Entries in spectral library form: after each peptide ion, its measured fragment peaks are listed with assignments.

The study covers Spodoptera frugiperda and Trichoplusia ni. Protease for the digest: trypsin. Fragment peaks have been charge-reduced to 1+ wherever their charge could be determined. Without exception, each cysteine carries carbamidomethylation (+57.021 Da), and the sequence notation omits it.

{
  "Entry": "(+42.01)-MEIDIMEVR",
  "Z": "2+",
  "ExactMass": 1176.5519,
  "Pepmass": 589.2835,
  "mz_array": [120.081, 124.343, 129.102, 133.086, 146.063, 147.113, 174.059, 175.119, 177.112, 178.236, 183.149, 185.164, 195.265, 197.129, 213.161, 215.139, 225.122, 229.118, 231.261, 274.188, 280.203, 283.175, 303.102, 340.152, 358.164, 359.174, 380.545, 403.231, 419.230, 531.215, 534.270, 647.354, 762.384, 875.468, 904.475, 986.496, 1004.509, 1177.691],
  "intensity_array": [51, 22, 22, 233, 165, 28, 352, 131, 46, 164, 46, 47, 25, 59, 55, 59, 31, 33, 28, 165, 117, 32, 291, 37, 34, 48, 30, 102, 32, 37, 362, 335, 999, 488, 50, 42, 168, 336],
  "ion": ["", "", "", "", "a1", "", "b1", "y1", "", "", "", "", "", "", "", "", "", "int(ID)", "", "y2", "", "", "b2", "int(EID-H2O)", "int(EID)", "", "", "y3", "", "b4", "y4", "y5", "y6", "y7", "", "y8-H2O", "y8", ""]
}
Reliability: very high, 99%

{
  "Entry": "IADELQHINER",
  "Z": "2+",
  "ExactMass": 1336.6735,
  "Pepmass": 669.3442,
  "mz_array": [120.081, 128.547, 129.102, 130.086, 136.076, 137.425, 143.821, 147.113, 149.044, 149.136, 152.943, 157.133, 175.120, 185.129, 187.071, 226.120, 239.095, 243.863, 245.077, 283.146, 300.156, 304.159, 310.177, 316.114, 341.019, 355.069, 357.071, 358.160, 359.028, 361.028, 389.701, 418.206, 429.199, 431.090, 438.582, 455.251, 457.245, 510.770, 519.771, 531.288, 542.281, 577.284, 650.186, 660.796, 775.313, 779.392, 796.406, 797.393, 807.403, 909.495, 1028.424, 1038.538, 1094.483, 1153.568, 1163.568, 1209.495, 1224.596],
  "intensity_array": [121, 49, 366, 72, 253, 54, 46, 235, 64, 49, 55, 272, 228, 217, 62, 135, 80, 89, 136, 64, 297, 73, 319, 121, 69, 88, 112, 95, 905, 834, 75, 418, 293, 135, 67, 78, 103, 109, 79, 491, 96, 304, 76, 86, 80, 214, 702, 177, 125, 594, 103, 233, 125, 599, 86, 595, 999],
  "ion": ["", "", "", "", "", "", "", "", "", "", "", "a2", "y1", "b2", "int(AD)", "", "", "", "int(DE)", "", "b3", "y2", "", "int(ADE)", "", "", "", "int(DEL)", "", "", "y6-H2O(2+)", "y3", "b4", "", "", "y7(2+)", "", "y8-H2O(2+)", "y8(2+)", "y4", "b5", "y9(2+)", "", "", "", "y6-NH3", "y6", "", "b7", "y7", "", "y8", "", "y9", "b10", "", "y10"]
}
Reliability: very high, 99%

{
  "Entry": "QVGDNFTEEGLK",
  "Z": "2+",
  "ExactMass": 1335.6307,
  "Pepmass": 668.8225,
  "mz_array": [120.081, 129.102, 135.069, 136.075, 147.113, 147.125, 149.045, 167.055, 175.119, 178.233, 183.113, 185.165, 199.181, 211.108, 215.140, 221.090, 224.498, 225.043, 227.177, 239.096, 244.165, 269.091, 273.918, 281.504, 285.008, 288.205, 292.128, 303.177, 317.218, 337.151, 341.016, 347.436, 355.067, 359.026, 428.252, 429.090, 430.087, 440.279, 446.263, 497.204, 531.275, 575.306, 578.564, 642.787, 644.268, 660.356, 676.356, 823.421, 921.446, 937.466, 1082.546, 1292.724, 1335.715],
  "intensity_array": [22, 14, 10, 54, 26, 11, 21, 19, 52, 62, 21, 18, 22, 24, 14, 17, 12, 23, 11, 29, 16, 15, 13, 13, 31, 14, 15, 21, 21, 14, 184, 14, 172, 511, 22, 46, 75, 141, 18, 15, 17, 58, 14, 13, 27, 16, 148, 69, 15, 63, 15, 15, 999],
  "ion": ["imm(F)", "y1-H2O", "", "", "y1", "", "", "", "", "", "", "", "", "b2-NH3", "", "", "", "", "", "", "", "", "", "", "", "", "", "", "y3", "", "", "", "", "", "y4-H2O", "", "", "", "y4", "b5-NH3", "", "y5", "", "", "b6-NH3", "", "y6", "y7", "", "y8", "", "", ""]
}
Reliability: very high, 99%

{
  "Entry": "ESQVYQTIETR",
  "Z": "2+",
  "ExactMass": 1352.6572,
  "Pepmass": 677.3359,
  "mz_array": [129.066, 131.339, 136.076, 147.112, 175.118, 178.237, 183.710, 184.186, 185.165, 200.140, 213.161, 216.099, 276.167, 309.120, 327.131, 345.140, 391.443, 398.201, 405.207, 426.199, 518.297, 619.338, 747.396, 836.672, 903.353, 910.468, 954.142, 977.466, 1009.536, 1137.591, 1199.507, 1324.126],
  "intensity_array": [30, 19, 38, 51, 27, 106, 23, 24, 174, 34, 23, 24, 116, 165, 243, 88, 31, 32, 39, 49, 51, 179, 308, 30, 31, 999, 31, 32, 284, 38, 35, 30],
  "ion": ["", "", "imm(Y)", "", "y1", "", "", "", "", "", "", "int(SQ)", "y2", "", "b3-H2O", "b3", "", "", "y3", "b4-H2O", "y4", "y5", "y6", "", "", "y7", "", "", "y8", "y9", "", ""]
}
Reliability: very high, 99%

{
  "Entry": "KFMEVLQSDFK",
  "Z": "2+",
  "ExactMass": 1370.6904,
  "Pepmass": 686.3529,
  "mz_array": [120.081, 129.103, 130.086, 134.876, 136.076, 141.103, 147.113, 149.045, 159.091, 175.120, 178.211, 200.140, 213.087, 221.084, 226.044, 229.119, 231.151, 239.095, 242.150, 263.943, 276.169, 283.141, 288.134, 294.182, 295.138, 310.177, 341.021, 342.133, 343.018, 355.072, 357.068, 359.029, 361.026, 373.208, 411.193, 429.089, 431.090, 496.243, 573.296, 624.297, 666.301, 674.325, 723.323, 724.361, 737.384, 748.412, 820.378, 827.317, 833.493, 836.452, 965.509, 1030.599, 1076.519, 1078.511, 1081.583, 1096.542, 1137.568, 1243.608, 1244.590],
  "intensity_array": [124, 679, 61, 46, 54, 77, 224, 68, 54, 111, 267, 115, 62, 99, 56, 78, 68, 133, 112, 72, 107, 63, 67, 432, 74, 75, 130, 89, 242, 330, 499, 999, 732, 82, 79, 282, 702, 237, 265, 69, 90, 224, 87, 72, 279, 69, 863, 71, 337, 95, 126, 84, 105, 223, 103, 786, 80, 487, 140],
  "ion": ["imm(F)", "y1-H2O", "y1-NH3", "", "", "", "y1", "", "", "", "", "", "", "", "", "", "", "", "", "", "b2", "", "", "y2", "", "", "", "", "", "", "", "", "", "", "", "", "", "y4", "", "y5", "", "", "", "", "y6", "b6", "", "", "", "y7", "y8", "", "", "b9", "", "y9", "", "y10", ""]
}
Reliability: very high, 99%